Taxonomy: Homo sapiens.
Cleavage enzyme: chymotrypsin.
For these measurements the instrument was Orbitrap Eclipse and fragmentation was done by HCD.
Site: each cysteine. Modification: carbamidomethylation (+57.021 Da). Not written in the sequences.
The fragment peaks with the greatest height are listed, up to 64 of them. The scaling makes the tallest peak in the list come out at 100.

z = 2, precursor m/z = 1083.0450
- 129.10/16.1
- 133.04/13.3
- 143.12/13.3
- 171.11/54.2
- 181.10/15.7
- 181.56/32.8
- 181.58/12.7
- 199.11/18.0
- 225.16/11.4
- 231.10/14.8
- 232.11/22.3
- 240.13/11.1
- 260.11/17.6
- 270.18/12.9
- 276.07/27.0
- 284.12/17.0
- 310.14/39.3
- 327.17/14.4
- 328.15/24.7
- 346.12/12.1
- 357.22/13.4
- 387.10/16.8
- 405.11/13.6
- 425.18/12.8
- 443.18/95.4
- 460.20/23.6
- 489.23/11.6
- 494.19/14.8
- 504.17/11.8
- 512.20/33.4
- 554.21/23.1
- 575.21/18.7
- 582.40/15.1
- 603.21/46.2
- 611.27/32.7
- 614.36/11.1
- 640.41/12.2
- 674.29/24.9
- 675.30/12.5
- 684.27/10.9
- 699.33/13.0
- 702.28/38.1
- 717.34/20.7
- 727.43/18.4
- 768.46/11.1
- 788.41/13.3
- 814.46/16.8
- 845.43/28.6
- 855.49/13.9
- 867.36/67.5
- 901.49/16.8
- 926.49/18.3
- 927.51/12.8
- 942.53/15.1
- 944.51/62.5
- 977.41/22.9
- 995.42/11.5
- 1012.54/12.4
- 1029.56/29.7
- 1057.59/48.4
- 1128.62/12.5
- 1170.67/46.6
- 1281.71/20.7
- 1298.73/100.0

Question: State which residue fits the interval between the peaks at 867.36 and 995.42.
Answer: Spacing 128.06 -> glutamine (Q), residue mass 128.06.

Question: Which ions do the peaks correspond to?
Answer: 867.36 [y7]; 995.42 [y8]; 171.11 [b2]; 270.18 [b3]; 357.22 [b4]; 717.34 [b8]; 845.43 [b9]; 944.51 [b10]; 1057.59 [b11]; 1170.67 [b12]; 1298.73 [b13]; 977.41 [y8-H2O]; 699.33 [b8-H2O]; 926.49 [b10-H2O]; 1281.71 [b13-NH3]; 143.12 [a2]; 310.14 [internal PTE-H2O]; 327.17 [internal QPT]; 328.15 [internal PTE]; 346.12 [internal TED]; 387.10 [internal EDC-H2O]; 405.11 [internal EDC]; 443.18 [internal PTED]; 504.17 [internal EDCV]; 603.21 [internal PTEDC]; 702.28 [internal PTEDCV]; 133.04 [imm(C(cam))]

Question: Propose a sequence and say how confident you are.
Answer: VAVSSSGEKVLLQPTEDCVF (prob. 99%)